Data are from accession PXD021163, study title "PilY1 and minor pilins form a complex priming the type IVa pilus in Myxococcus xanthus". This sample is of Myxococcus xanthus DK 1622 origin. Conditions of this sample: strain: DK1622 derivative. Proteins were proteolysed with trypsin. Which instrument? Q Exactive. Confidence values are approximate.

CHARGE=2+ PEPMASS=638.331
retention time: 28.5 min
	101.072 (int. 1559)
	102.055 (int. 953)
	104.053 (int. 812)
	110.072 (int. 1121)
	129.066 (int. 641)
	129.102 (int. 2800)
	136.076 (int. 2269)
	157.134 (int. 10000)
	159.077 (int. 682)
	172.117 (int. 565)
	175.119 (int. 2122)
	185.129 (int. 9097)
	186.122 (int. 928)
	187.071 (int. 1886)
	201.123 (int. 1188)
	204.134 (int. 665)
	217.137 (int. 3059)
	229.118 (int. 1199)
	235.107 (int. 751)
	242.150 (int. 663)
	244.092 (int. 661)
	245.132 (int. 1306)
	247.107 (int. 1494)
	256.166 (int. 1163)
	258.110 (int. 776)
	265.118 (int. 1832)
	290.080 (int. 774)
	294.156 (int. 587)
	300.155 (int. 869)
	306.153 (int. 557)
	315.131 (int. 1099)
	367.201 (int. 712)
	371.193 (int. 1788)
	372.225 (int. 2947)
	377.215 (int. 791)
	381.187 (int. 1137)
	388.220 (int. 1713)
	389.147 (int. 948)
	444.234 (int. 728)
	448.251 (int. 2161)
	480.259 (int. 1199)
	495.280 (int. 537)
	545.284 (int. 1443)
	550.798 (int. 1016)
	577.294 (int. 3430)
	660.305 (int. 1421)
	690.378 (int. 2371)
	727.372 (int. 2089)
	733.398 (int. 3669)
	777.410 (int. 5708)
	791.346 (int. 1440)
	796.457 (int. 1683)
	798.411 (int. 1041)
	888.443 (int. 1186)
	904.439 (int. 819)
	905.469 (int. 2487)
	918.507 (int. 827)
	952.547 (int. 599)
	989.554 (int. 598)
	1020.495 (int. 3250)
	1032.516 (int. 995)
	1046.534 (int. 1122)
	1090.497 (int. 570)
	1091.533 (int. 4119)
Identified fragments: 175.119 y1, 377.215 y3, 448.251 y4, 577.294 y5, 690.378 y6, 777.410 y7, 905.469 y8, 1020.495 y9, 1091.533 y10, 185.129 b2, 256.166 b3, 371.193 b4, 888.443 y8-NH3, 444.234 y8-H2O 2+, 157.134 a2, 159.077 internal-AD-CO, 187.071 internal-AD, 201.123 internal-SI, 244.092 internal-DQ, 300.155 internal-LAD, 315.131 internal-ADQ, 101.072 immonium Q, 102.055 immonium E
Possible identities:
1) ALADQSIEATTR: 0.99
PTMs: none
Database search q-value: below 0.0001
Protein match: Methyl-accepting chemotaxis protein (MXAN_6027, Q1CZL1)
Location: 404-415
Taxon: Myxococcus xanthus
Residues whose order the peaks leave open: A1-L2
Likely interfering peptide: MIYAAPNQPGSK (2+), giving 245.132 b2, 388.220 y4, 727.372 y7, 798.411 y8, 1032.516 y10